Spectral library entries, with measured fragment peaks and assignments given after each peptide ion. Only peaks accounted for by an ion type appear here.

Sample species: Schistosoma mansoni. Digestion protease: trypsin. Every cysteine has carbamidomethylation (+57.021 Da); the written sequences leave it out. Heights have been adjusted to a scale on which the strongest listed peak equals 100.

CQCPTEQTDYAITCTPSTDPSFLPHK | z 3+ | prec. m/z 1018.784
- 215.14(2) "internal IT"
- 235.12(16) "internal PH"
- 262.09(2) "internal TC"
- 266.16(2) "y2-H2O+"
- 271.09(2) "b2-H2O+"
- 272.07(5) "b2-NH3+"
- 284.17(6) "y2+"
- 289.10(25) "b2+"
- 300.12(3) "internal DPS"
- 363.13(2) "internal TCT"
- 363.21(5) "y3-H2O+"
- 380.15(3) "internal TDY"
- 381.23(33) "y3+"
- 401.17(15) "internal PSTD"
- 449.13(28) "b3+"
- 451.18(2) "internal TDYA"
- 456.21(7) "internal PTEQ"
- 494.31(6) "y4+"
- 647.23(3) "b5+"
- 672.29(15) "internal PTEQTD"
- 776.27(10) "b6+"
- 825.46(100) "y7+"
- 904.33(5) "b7+"
- 940.48(5) "y8+"
- 1041.55(4) "y9+"
- 1120.40(30) "b9+"
- 1207.60(4) "y11-H2O+"
- 1225.62(54) "y11+"
- 1326.67(9) "y12+"
- 1354.50(5) "b11+"
- 1486.70(9) "y13+"
- 1587.73(30) "y14+"
- 1700.84(4) "y15+"
Confidence: firm, 99%

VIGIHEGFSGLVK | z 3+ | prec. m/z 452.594
- 102.06(2) "Imm-E"
- 110.07(74) "Imm-H"
- 120.08(12) "Imm-F"
- 129.10(38) "y1-H2O+"
- 130.09(28) "y1-NH3+"
- 143.12(14) "internal IG-CO"
- 147.11(48) "y1+"
- 171.11(2) "internal IG"
- 185.16(100) "a2+"
- 213.16(12) "b2+"
- 223.16(2) "internal IH-CO"
- 228.17(1) "y2-H2O+"
- 239.11(5) "internal HE-CO"
- 246.18(21) "y2+"
- 249.10(6) "internal HE-H2O"
- 251.15(2) "internal IH"
- 258.14(5) "internal SGL"
- 267.11(18) "internal HE"
- 270.18(2) "b3+"
- 308.17(26) "internal GIH"
- 349.15(1) "internal GFSG"
- 359.26(1) "y3+"
- 416.29(3) "y4+"
- 421.26(6) "internal IGIH"
- 437.21(9) "internal GIHE"
- 503.32(13) "y5+"
- 628.86(2) "y12++"
- 650.39(4) "y6+"
- 707.41(57) "y7+"
- 818.44(9) "y8-H2O+"
- 836.45(57) "y8+"
- 973.51(61) "y9+"
- 997.50(7) "b10+"
- 1110.59(2) "b11+"
- 1143.62(7) "y11+"
Confidence: firm, 99%

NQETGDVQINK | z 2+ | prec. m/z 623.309
- 86.10(32) "Imm-L/I"
- 87.06(63) "a1+"
- 88.04(25) "Imm-D"
- 101.07(23) "Imm-Q"
- 102.06(5) "Imm-E"
- 129.10(89) "y1-H2O+"
- 130.09(23) "y1-NH3+"
- 147.11(70) "y1+"
- 226.08(67) "b2-NH3+"
- 228.13(25) "internal VQ"
- 242.15(6) "internal QI"
- 243.11(74) "b2+"
- 244.13(11) "y2-NH3+"
- 261.16(69) "y2+"
- 274.10(14) "internal TGD"
- 355.13(19) "b3-NH3+"
- 372.15(35) "b3+"
- 374.24(44) "y3+"
- 485.27(29) "y4-NH3+"
- 502.30(31) "y4+"
- 601.37(45) "y5+"
- 773.41(79) "y7+"
- 874.46(100) "y8+"
- 985.50(17) "y9-H2O+"
- 1003.51(72) "y9+"
Confidence: firm, 99%

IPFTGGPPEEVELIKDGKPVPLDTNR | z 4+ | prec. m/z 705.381
- 199.07(2) "internal DT-H2O"
- 201.12(7) "internal EV-CO"
- 211.14(12) "b2+"
- 215.14(3) "internal EL-CO"
- 217.08(2) "internal DT"
- 227.10(2) "internal PE"
- 229.12(3) "internal EV"
- 243.13(2) "internal EL"
- 324.16(3) "internal PPE"
- 346.18(4) "internal PFT"
- 358.19(3) "y6++"
- 358.21(3) "b3+"
- 390.21(19) "y3+"
- 429.25(15) "internal KDGK"
- 453.20(3) "internal PPEE"
- 459.26(4) "b4+"
- 460.22(4) "internal PFTGG"
- 505.24(20) "y4+"
- 573.31(5) "b6+"
- 618.32(10) "y5+"
- 670.36(3) "b7+"
- 698.35(3) "y6-NH3+"
- 715.37(100) "y6+"
- 795.43(3) "b15-H2O++"
- 814.44(2) "y7+"
- 896.45(5) "b9+"
- 911.50(64) "y8+"
- 1025.49(15) "b10+"
- 1096.61(10) "y10+"
Confidence: firm, 99%

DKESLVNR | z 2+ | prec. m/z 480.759
- 72.08(4) "Imm-V"
- 84.04(3) "Imm-E-H2O"
- 84.08(36) "Imm-K-NH3"
- 86.10(23) "Imm-L/I"
- 88.04(2) "a1+"
- 102.06(4) "Imm-E"
- 112.09(2) "Imm-R-NH3"
- 175.12(21) "y1+"
- 201.12(2) "internal SL"
- 226.12(22) "b2-H2O+"
- 227.10(3) "b2-NH3+"
- 244.13(9) "b2+"
- 289.16(6) "y2+"
- 355.16(4) "b3-H2O+"
- 373.17(6) "b3+"
- 388.23(13) "y3+"
- 501.31(12) "y4+"
- 588.35(87) "y5+"
- 699.38(6) "y6-H2O+"
- 717.39(100) "y6+"
Confidence: firm, 99%